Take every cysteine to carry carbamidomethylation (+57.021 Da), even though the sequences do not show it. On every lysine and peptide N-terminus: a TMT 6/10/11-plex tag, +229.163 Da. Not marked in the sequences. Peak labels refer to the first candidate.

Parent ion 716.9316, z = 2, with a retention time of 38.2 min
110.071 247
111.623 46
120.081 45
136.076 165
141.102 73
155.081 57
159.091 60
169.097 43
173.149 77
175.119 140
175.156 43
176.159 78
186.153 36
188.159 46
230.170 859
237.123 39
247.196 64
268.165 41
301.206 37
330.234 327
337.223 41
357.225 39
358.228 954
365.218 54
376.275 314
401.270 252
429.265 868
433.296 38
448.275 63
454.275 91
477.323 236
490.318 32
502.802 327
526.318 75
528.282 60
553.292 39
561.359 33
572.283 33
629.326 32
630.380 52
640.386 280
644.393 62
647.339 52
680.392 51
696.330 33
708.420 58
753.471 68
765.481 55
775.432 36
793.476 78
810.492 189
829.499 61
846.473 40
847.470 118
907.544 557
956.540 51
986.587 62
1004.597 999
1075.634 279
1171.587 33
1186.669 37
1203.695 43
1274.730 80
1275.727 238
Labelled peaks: 376.275 y1 | 477.323 y2 | 640.386 y3 | 753.471 y4 | 810.492 y5 | 907.544 y6 | 454.275 y6(2+) | 1004.597 y7 | 502.802 y7(2+) | 1075.634 y8 | 358.228 b1 | 429.265 b2 | 526.318 b3 | 680.392 b5 | 793.476 b6 | 956.540 b7 | 986.587 y7-H2O | 330.234 a1 | 401.270 a2 | 765.481 a6 | 708.420 precursor-NH3(2+) | 141.102 internal-AP-CO | 155.081 internal-PG | 169.097 internal-AP | 268.165 internal-PGL | 365.218 internal-PPGL | 528.282 internal-PPGLY | 629.326 internal-PPGLYT | 136.076 Imm-Y | 230.170 tag ion
Top candidate: QAPPGLYTK
Match confidence: confident, 99%
Modifications: only the fixed ones
Chemical formula: C61[13C]8H111N13[15N]2O17
Monoisotopic mass: 1431.8491 Da
Precursor mass error: -0.3 ppm
Bonds covered: 8 of 8
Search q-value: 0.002
Measured neutral mass: 1431.849 Da
Termini: one end was not made by the enzyme
Residues whose order the peaks leave open: none

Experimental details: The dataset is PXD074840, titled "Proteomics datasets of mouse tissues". Sample species: Mus musculus. Experimental condition: strain: C57BL/6N; sex: male and female mixed in TMT set. Digestion protease: trypsin. The instrument was Orbitrap Exploris 240, and the fragmentation method was HCD.